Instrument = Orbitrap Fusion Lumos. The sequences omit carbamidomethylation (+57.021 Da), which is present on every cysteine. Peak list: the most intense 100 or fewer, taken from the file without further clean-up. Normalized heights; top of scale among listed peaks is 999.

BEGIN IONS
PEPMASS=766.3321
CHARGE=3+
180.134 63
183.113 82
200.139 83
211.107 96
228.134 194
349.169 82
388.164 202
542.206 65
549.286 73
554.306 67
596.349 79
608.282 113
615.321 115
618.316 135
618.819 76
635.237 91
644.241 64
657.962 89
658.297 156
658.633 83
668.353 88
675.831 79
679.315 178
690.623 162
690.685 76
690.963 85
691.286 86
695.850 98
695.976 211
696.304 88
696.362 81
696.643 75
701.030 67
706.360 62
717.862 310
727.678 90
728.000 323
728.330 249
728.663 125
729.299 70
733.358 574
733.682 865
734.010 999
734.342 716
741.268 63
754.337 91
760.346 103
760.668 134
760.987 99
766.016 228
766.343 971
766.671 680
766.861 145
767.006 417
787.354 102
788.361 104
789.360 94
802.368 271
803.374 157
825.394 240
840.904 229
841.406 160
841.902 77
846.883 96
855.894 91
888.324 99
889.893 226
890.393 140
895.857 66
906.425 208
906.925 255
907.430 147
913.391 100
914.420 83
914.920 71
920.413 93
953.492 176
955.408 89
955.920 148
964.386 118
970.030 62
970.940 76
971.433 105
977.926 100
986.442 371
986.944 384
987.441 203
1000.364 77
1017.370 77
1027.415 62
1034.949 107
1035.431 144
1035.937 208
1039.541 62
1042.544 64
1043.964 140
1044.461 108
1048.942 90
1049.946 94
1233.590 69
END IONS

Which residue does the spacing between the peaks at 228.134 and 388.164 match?
The spacing of 160.030 matches cysteine (C) with carbamidomethylation, whose residue mass is 160.031.

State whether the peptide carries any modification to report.
Yes, list phosphorylation on S10.

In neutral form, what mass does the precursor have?
Computed: 2295.974 Da. Method: (m/z − 1.00728) × 3.

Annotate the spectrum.
200.14	a2
211.11	b2-NH3
228.13	b2
349.17	y3
388.16	b3
549.29	y5
618.32	y11-H3PO4 2+
618.82	y11-H3PO4 2+ 13C
658.30	y11-H2O 2+
675.83	y12-H3PO4 2+
690.62	y17 3+
690.96	y17 3+ 13C
691.29	y17 3+ 13C2
696.36	y6
733.68	p-H3PO4 3+
734.01	p-H3PO4 3+ 13C
734.34	p-H3PO4 3+ 13C2
760.67	p-NH3 3+
825.39	y7
840.90	y15-H3PO4 2+
841.41	y15-H3PO4 2+ 13C
841.90	y15-H3PO4 2+ 13C2
889.89	y15 2+
890.39	y15 2+ 13C
906.43	y16-H3PO4 2+
906.93	y16-H3PO4 2+ 13C
907.43	y16-H3PO4 2+ 13C2
953.49	y8
955.41	y16 2+
955.92	y16 2+ 13C
964.39	b8
986.44	y17-H3PO4 2+
986.94	y17-H3PO4 2+ 13C
987.44	y17-H3PO4 2+ 13C2
1035.43	y17 2+
1035.94	y17 2+ 13C

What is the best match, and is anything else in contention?
1. LNCMSDKDNS(ph)VKEFSLSDK: 99%